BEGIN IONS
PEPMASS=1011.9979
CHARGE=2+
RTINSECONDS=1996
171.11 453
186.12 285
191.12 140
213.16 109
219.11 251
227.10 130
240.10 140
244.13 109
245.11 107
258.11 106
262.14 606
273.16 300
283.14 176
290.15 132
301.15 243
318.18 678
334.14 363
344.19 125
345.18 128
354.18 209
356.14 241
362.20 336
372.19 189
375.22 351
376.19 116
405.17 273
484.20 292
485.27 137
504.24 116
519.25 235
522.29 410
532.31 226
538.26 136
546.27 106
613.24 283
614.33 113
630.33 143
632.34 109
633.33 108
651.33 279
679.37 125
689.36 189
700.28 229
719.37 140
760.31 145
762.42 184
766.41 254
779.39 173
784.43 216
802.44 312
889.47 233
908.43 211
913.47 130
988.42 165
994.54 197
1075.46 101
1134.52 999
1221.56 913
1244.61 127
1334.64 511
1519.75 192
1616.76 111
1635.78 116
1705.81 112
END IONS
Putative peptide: VAFADGKISPEEQEFLDK, probability 99%
Modifications: none
Chemical formula: C91H139N21O31
Monoisotopic mass: 2021.9946 Da
Precursor error: -6.6 ppm
Intensity explained: 70%
Cleavages seen: 12 of 17
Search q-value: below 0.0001
Organism: Flavobacterium johnsoniae
Marked peaks: 262.14 [y2]; 375.22 [y3]; 522.29 [y4]; 651.33 [y5]; 779.39 [y6]; 908.43 [y7]; 1134.52 [y9]; 1221.56 [y10]; 1334.64 [y11]; 1519.75 [y13]; 1705.81 [y15]; 171.11 [b2]; 318.18 [b3]; 504.24 [b5]; 689.36 [b7]; 802.44 [b8]; 889.47 [b9]; 1244.61 [b12]; 244.13 [y2-H2O]; 245.11 [y2-NH3]; 784.43 [b8-H2O]; 186.12 [int. GK]; 191.12 [int. AF-CO]; 219.11 [int. AF]; 227.10 [int. PE]; 240.10 [int. EQ-H2O]; 258.11 [int. EQ]; 290.15 [int. AFA]; 301.15 [int. DGK]; 334.14 [int. FAD]; 356.14 [int. PEE]; 372.19 [int. ADGK]; 376.19 [int. FLD]; 405.17 [int. QEF]; 484.20 [int. PEEQ]; 613.24 [int. PEEQE]; 760.31 [int. PEEQEF]

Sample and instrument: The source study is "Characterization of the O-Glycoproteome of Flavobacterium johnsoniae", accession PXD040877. Species sampled: Flavobacterium johnsoniae UW101. Conditions of this sample: strain: UW101; material: soluble fraction; extract: SDS-PAGE gel bands, trypsin digest. Digestion was done with trypsin. The data come from Orbitrap Fusion Lumos.